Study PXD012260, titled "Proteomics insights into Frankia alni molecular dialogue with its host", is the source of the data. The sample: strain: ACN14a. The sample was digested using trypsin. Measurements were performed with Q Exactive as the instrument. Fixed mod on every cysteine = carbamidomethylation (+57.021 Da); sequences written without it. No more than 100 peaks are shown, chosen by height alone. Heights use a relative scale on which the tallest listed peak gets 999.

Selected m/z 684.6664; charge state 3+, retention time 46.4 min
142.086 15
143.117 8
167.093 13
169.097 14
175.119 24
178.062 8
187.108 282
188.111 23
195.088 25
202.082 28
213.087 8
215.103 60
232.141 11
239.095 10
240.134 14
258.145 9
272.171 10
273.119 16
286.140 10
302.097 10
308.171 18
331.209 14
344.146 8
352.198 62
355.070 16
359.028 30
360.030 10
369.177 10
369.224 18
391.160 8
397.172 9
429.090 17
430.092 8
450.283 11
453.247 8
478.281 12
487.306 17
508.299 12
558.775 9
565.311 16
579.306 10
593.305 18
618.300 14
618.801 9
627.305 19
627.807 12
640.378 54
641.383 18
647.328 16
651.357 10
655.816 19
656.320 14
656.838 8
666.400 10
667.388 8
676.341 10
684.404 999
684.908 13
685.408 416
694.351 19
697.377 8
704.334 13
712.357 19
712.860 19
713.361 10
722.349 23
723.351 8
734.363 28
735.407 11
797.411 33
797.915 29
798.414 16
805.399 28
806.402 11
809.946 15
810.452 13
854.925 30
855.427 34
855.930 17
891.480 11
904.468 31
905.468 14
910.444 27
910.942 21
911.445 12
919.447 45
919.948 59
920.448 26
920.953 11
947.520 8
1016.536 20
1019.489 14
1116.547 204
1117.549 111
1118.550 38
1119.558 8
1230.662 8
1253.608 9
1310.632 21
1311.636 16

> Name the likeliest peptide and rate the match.
  DVEDGLLGHPDVASCGVVGR - very high

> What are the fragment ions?
* 187.108 = a2
* 1116.547 = y11
* 1117.549 = y11 M+1
* 215.103 = b2
* 919.948 = y18(2+) M+1
* 919.447 = y18(2+)
* 1118.550 = y11 M+2
* 855.427 = y17(2+) M+1
* 797.411 = y16(2+)
* 904.468 = y9
* 854.925 = y17(2+)
* 797.915 = y16(2+) M+1
* 805.399 = y8
* 734.363 = y7
* 910.444 = y18-18(2+)
* 920.448 = y18(2+) M+2
* 195.088 = internal GH
* 175.119 = y1
* 188.111 = a2 M+1
* 1310.632 = y13
* 910.942 = y18-18(2+) M+1
* 627.305 = y12(2+)
* 712.357 = y14(2+)
* 655.816 = y13(2+)
* 712.860 = y14(2+) M+1
* 308.171 = internal LGH
* 855.930 = y17(2+) M+2
* 798.414 = y16(2+) M+2
* 647.328 = y6
* 1311.636 = y13 M+1
* 331.209 = y3
* 656.320 = y13(2+) M+1
* 240.134 = internal VAS-18
* 618.300 = y12-18(2+)
* 1019.489 = y10
* 905.468 = y9 M+1
* 167.093 = internal GH-28
* 911.445 = y18-18(2+) M+2
* 627.807 = y12(2+) M+1
* 232.141 = y2
* 806.402 = y8 M+1
* 920.953 = y18(2+) M+3
* 713.361 = y14(2+) M+2
* 286.140 = internal DGL
* 302.097 = internal EDG
* 618.801 = y12-18(2+) M+1
* 258.145 = internal VAS
* 558.775 = y11(2+)
* 1253.608 = y12
* 1119.558 = y11 M+3
* 213.087 = internal PD
* 344.146 = b3

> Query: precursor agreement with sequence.
With a calculated m/z of 684.6653, the error comes to +1.5 ppm.

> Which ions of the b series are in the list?
b2 and b3.

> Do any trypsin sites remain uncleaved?
Missed cleavages: none.